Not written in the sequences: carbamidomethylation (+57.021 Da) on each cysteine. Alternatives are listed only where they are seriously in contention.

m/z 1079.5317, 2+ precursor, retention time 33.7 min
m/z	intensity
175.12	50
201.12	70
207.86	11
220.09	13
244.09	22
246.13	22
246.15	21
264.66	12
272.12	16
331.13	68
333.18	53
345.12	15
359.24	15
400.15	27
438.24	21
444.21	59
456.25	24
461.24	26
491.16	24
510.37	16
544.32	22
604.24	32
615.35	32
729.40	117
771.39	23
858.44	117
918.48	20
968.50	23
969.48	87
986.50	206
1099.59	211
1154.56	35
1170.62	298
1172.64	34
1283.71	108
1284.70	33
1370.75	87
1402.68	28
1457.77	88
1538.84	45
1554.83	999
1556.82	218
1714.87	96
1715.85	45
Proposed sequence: ISDQCPSSLAIQENANALAR
Probability: 99%
Chemical formula: C88H148N28O33S
Calculated mass: 2157.0484 Da
Bonds covered: 16 of 19
Protein match: Fructose-bisphosphate aldolase B (Aldob, P00884)
Position in protein: 154-173
Order not fixed by the main ion series: I1-S2, D3-Q4, N16-A17
Fragment matches: 175.12 -> y1, 201.12 -> b2, 244.09 -> internal DQ, 246.15 -> y2, 272.12 -> internal PSS, 331.13 -> internal SDQ, 345.12 -> internal CPS, 359.24 -> y3, 444.21 -> b4, 456.25 -> internal PSSLA, 491.16 -> internal SDQC, 544.32 -> y5, 604.24 -> b5, 615.35 -> y6, 729.40 -> y7, 858.44 -> y8, 968.50 -> y9-H2O, 969.48 -> y9-NH3, 986.50 -> y9, 1099.59 -> y10, 1154.56 -> b11-H2O, 1170.62 -> y11, 1283.71 -> y12, 1370.75 -> y13, 1457.77 -> y14, 1554.83 -> y15, 1714.87 -> y16

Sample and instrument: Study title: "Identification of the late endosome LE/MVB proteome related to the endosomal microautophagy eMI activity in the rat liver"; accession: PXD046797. The specimen is from Rattus norvegicus. Liver subcellular fractions isolated by density gradient centrifugation; NP-40 solubilisation; co-immunoprecipitation with anti-Hsc70 or isotype IgG on protein A/G agarose; in-solution trypsin digestion; nanoLC-MS/MS on Q Exactive. Proteins were proteolysed with trypsin.